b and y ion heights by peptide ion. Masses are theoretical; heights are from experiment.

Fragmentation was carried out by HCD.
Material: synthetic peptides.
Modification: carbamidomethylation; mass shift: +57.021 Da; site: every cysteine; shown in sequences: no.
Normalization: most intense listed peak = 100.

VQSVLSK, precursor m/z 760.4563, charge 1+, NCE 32
(147.113 31) [y1]
(228.134 96) [b2]
(234.145 47) [y2]
(315.166 100) [b3]
(347.229 93) [y3]
(414.235 29) [b4]
(446.297 31) [y4]
(527.319 15) [b5]
(533.329 84) [y5]
(661.388 15) [y6]

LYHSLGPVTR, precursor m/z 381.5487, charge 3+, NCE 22
(175.119 4) [y1]
(236.648 100) [y4²⁺]
(251.126 1) [b4²⁺]
(265.158 31) [y5²⁺]
(276.167 42) [y2]
(307.668 2) [b5²⁺]
(336.179 4) [b6²⁺]
(375.235 57) [y3]
(384.706 16) [b7²⁺]
(414.214 7) [b3]
(433.746 15) [y8²⁺]
(434.240 7) [b8²⁺]
(472.288 44) [y4]
(501.246 12) [b4]
(515.277 44) [y9²⁺]
(529.309 35) [y5]
(614.330 5) [b5]
(642.393 3) [y6]
(671.351 46) [b6]
(729.425 11) [y7]

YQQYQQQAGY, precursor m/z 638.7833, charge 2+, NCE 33
(182.081 84) [y1]
(239.103 74) [y2]
(292.129 69) [b2]
(310.140 16) [y3]
(420.188 100) [b3]
(438.198 8) [y4]
(583.251 29) [b4]
(711.310 22) [b5]
(839.368 15) [b6]
(857.379 2) [y7]
(967.427 8) [b7]
(1038.464 2) [b8]

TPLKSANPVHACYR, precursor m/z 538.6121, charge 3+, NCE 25
(175.119 3) [y1]
(199.108 11) [b2]
(312.192 8) [b3]
(353.658 45) [y5²⁺]
(356.703 5) [b7²⁺]
(405.229 53) [b8²⁺]
(440.287 5) [b4]
(451.719 13) [y7²⁺]
(454.764 16) [b9²⁺]
(498.213 8) [y3]
(508.740 5) [y8²⁺]
(523.293 16) [b10²⁺]
(544.259 5) [y9²⁺]
(558.812 3) [b11²⁺]
(569.250 29) [y4]
(587.775 45) [y10²⁺]
(651.822 37) [y11²⁺]
(706.309 100) [y5]
(708.364 24) [y12²⁺]
(712.399 26) [b7]
(756.891 5) [y13²⁺]
(902.430 3) [y7]
(908.520 16) [b9]

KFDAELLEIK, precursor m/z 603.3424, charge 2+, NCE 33
(147.113 97) [y1]
(260.197 100) [y2]
(276.171 18) [b2]
(389.239 27) [y3]
(391.198 18) [b3]
(462.235 6) [b4]
(502.324 21) [y4]
(591.277 12) [b5]
(615.408 18) [y5]
(704.361 27) [b6]
(744.450 12) [y6]
(815.487 21) [y7]
(817.445 21) [b7]
(930.514 64) [y8]
(946.488 39) [b8]
(1059.572 9) [b9]
(1077.583 61) [y9]

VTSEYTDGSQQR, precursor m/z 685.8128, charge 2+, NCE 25
(175.119 6) [y1]
(201.123 46) [b2]
(288.155 3) [b3]
(303.178 10) [y2]
(417.198 22) [b4]
(431.236 10) [y3]
(477.717 14) [y8²⁺]
(518.268 10) [y4]
(542.239 4) [y9²⁺]
(575.290 41) [y5]
(580.261 14) [b5]
(585.755 29) [y10²⁺]
(636.279 21) [y11²⁺]
(681.309 5) [b6]
(690.317 52) [y6]
(791.364 100) [y7]
(796.336 7) [b7]
(853.357 2) [b8]
(940.389 1) [b9]
(954.428 69) [y8]
(1083.470 19) [y9]
(1170.502 61) [y10]
(1196.507 1) [b11]
(1271.550 7) [y11]

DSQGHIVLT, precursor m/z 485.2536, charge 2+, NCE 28
(120.066 60) [y1]
(203.066 6) [b2]
(233.150 31) [y2]
(319.648 3) [b6²⁺]
(369.182 8) [b7²⁺]
(384.224 1) [y7²⁺]
(425.725 5) [b8²⁺]
(525.205 15) [b5]
(638.289 35) [b6]
(639.382 3) [y6]
(737.358 100) [b7]
(767.441 3) [y7]
(850.442 43) [b8]

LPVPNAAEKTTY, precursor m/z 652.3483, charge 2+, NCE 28
(182.081 10) [y1]
(211.144 100) [b2]
(283.129 21) [y2]
(310.213 52) [b3]
(384.177 4) [y3]
(407.265 2) [b4]
(497.746 78) [y9²⁺]
(511.287 8) [b10²⁺]
(512.271 10) [y4]
(521.308 2) [b5]
(547.280 11) [y10²⁺]
(561.811 11) [b11²⁺]
(592.345 3) [b6]
(595.806 15) [y11²⁺]
(641.314 6) [y5]
(663.382 3) [b7]
(712.351 14) [y6]
(783.388 5) [y7]
(792.425 6) [b8]
(897.431 5) [y8]
(920.520 7) [b9]
(994.484 69) [y9]
(1021.568 4) [b10]
(1093.552 8) [y10]
(1190.605 2) [y11]

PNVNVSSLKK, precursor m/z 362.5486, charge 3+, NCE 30
(147.113 14) [y1]
(212.103 68) [b2]
(238.166 5) [y4²⁺]
(275.208 37) [y2]
(281.682 9) [y5²⁺]
(311.171 53) [b3]
(331.216 2) [y6²⁺]
(388.237 2) [y7²⁺]
(388.292 14) [y3]
(425.214 100) [b4]
(475.324 50) [y4]
(494.793 2) [y9²⁺]
(524.283 18) [b5]
(562.356 57) [y5]
(661.424 8) [y6]
(775.467 15) [y7]

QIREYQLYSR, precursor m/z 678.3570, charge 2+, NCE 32
(175.119 100) [y1]
(242.150 14) [b2]
(262.151 34) [y2]
(398.251 22) [b3]
(409.711 25) [b6²⁺]
(425.214 38) [y3]
(466.253 13) [b7²⁺]
(527.294 21) [b4]
(538.298 39) [y4]
(557.786 30) [y8²⁺]
(614.328 29) [y9²⁺]
(666.357 47) [y5]
(690.357 19) [b5]
(818.416 54) [b6]
(829.420 70) [y6]
(931.500 78) [b7]
(958.463 76) [y7]
(1094.563 44) [b8]
(1114.564 6) [y8]
(1181.595 45) [b9]